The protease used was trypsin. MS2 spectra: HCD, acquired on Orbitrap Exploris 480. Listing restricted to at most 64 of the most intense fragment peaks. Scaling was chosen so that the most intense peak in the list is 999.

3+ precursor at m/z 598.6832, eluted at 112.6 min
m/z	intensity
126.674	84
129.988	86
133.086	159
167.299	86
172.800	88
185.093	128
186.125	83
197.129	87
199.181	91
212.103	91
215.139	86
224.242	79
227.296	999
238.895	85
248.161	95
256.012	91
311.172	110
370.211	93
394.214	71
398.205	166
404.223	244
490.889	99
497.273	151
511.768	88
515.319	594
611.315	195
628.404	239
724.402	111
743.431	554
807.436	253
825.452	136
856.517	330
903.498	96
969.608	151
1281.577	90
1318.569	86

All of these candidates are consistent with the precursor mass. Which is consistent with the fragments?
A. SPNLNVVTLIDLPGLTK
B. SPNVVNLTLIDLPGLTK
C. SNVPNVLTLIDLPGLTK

Answer: B

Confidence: 99%
Fragment annotation: {"b2": 185.093, "LT-H2O internal": 197.129, "PN internal": 212.103, "LT internal": 215.139, "y2": 248.161, "PNV internal": 311.172, "a4": 370.211, "b4": 398.205, "b5": 497.273, "y5": 515.319, "b6": 611.315, "y6": 628.404, "b7": 724.402, "y7": 743.431, "b8-H2O": 807.436, "b8": 825.452, "y8": 856.517, "y9": 969.608}